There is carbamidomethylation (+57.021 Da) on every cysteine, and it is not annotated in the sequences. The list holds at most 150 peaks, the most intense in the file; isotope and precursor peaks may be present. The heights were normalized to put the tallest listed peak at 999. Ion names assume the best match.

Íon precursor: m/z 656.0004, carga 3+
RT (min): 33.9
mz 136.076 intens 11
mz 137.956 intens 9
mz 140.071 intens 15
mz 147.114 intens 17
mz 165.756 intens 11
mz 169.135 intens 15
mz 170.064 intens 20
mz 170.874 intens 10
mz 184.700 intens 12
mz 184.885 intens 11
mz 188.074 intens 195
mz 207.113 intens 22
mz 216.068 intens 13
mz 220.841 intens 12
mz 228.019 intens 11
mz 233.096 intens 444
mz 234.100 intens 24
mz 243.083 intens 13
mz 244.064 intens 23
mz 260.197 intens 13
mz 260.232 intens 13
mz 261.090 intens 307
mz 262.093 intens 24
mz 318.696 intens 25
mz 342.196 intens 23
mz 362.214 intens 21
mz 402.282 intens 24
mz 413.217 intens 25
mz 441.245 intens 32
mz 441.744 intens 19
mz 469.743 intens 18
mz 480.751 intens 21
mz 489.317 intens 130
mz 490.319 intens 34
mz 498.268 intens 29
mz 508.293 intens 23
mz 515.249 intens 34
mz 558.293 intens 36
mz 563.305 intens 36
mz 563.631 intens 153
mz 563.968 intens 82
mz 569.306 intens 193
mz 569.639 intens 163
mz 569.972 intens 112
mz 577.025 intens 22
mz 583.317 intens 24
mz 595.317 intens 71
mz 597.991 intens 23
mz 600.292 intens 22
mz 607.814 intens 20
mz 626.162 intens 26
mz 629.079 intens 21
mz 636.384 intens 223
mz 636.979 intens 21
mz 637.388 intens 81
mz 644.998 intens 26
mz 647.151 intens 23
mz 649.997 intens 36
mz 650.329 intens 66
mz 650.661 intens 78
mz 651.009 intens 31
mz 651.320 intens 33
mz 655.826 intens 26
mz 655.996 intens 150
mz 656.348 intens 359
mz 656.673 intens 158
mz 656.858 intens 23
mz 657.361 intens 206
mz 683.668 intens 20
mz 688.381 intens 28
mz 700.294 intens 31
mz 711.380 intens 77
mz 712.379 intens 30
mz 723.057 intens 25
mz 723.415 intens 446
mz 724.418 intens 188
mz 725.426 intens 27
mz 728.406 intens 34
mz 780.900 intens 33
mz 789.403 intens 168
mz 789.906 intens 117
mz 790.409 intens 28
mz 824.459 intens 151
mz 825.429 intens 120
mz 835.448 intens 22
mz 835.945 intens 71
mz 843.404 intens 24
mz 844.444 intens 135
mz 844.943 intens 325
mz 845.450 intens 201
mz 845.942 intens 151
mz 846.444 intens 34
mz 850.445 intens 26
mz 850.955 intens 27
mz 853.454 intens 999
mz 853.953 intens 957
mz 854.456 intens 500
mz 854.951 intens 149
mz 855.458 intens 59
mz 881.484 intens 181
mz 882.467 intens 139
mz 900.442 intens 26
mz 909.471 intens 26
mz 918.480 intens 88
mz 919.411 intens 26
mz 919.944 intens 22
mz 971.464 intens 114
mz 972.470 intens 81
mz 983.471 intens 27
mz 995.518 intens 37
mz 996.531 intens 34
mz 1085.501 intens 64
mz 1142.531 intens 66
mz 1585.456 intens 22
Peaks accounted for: y1 +K (147.114) | y3 +VR (402.282) | y4 +S (489.317) | y5 +F (636.384) | y5²⁺ (318.696) | y6 +S (723.415) | y6²⁺ (362.214) | y7 +T (824.459) | y8 +G (881.484) | y8²⁺ (441.245) | y9 +N (995.518) | y9²⁺ (498.268) | y16²⁺ (853.454) | y16³⁺ (569.306) | b2 +ME (261.090) | b7 (843.404) | b9 +GA (971.464) | b10 +N (1085.501) | b11 +G (1142.531) | y16-H2O²⁺ (844.444) | y16-NH3²⁺ (844.943) | y17-NH3²⁺ (909.471) | b2-H2O (243.083) | a2 (233.096) | parent-H2O³⁺ (649.997) | parent-NH3³⁺ (650.329) | parent³⁺ (655.996) | int PVRET (583.317) | a2 isotope (234.100) | b2 isotope (262.093) | y8²⁺ isotope (441.744) | y4 isotope (490.319) | y16³⁺ isotope (569.639) | y16³⁺ 2nd isotope (569.972) | y5 isotope (637.388) | parent-NH3³⁺ isotope (650.661) | y6 isotope (724.418) | y6 2nd isotope (725.426) | y16-NH3²⁺ isotope (845.450) | y16²⁺ isotope (853.953) | y16²⁺ 2nd isotope (854.456) | y16²⁺ 3rd isotope (854.951) | b9 isotope (972.470)
Plausible peptides:
#1 MEPVRETGANGTSFSVRK, very high
Elemental formula: C82H136N26O28S; Share of listed intensity explained: 67%; Backbone bonds with an ion: 10 of 17; Protein match: Peregrin (BRPF1, P55201); Location: 423-440; Species: Homo sapiens; Precursor neutral mass: 1964.979 Da; Order not shown by the fragments: M1-E2, P3-T7, G8-A9, V16-R17

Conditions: The biological material was derived from Homo sapiens. Recorded for this sample: strain: U2OS; treatment: hydroxyurea; time: 2 h; extract: His10-SUMO-2 conjugate purification (denaturing). The digesting enzyme was trypsin. For these spectra the fragmentation method was HCD.